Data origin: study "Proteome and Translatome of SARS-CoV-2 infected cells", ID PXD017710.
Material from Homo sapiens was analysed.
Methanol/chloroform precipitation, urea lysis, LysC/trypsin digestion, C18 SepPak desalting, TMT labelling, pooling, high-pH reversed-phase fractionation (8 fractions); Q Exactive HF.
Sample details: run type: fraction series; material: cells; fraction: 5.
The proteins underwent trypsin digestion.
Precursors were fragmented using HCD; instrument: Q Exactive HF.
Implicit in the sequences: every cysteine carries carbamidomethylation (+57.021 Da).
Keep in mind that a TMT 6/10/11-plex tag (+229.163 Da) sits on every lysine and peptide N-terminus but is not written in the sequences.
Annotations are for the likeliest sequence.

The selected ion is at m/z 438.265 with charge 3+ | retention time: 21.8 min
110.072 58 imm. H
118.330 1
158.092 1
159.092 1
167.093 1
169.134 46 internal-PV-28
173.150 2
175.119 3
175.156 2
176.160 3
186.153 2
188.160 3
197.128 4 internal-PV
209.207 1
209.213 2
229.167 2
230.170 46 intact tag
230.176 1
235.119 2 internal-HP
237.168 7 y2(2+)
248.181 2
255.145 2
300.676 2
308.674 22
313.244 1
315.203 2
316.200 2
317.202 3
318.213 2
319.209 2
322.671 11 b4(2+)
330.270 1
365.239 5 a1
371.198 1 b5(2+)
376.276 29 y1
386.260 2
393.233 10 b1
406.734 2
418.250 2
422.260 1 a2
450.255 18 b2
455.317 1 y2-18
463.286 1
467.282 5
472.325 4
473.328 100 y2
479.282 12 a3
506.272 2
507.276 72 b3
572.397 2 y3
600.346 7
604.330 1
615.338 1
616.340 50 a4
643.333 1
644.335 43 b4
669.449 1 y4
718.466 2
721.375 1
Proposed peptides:
- YGGHPVPK 0.99
Mods: only the fixed ones | Elemental formula: C56[13C]8H99N13[15N]2O14 | Intensity explained: 85% | Bonds covered: 7 of 7 | Protein match: Filamin-C (FLNC, Q14315) | Location: 1230-1237 | Measured neutral mass: 1311.773 Da | Order not fixed by the main ion series: none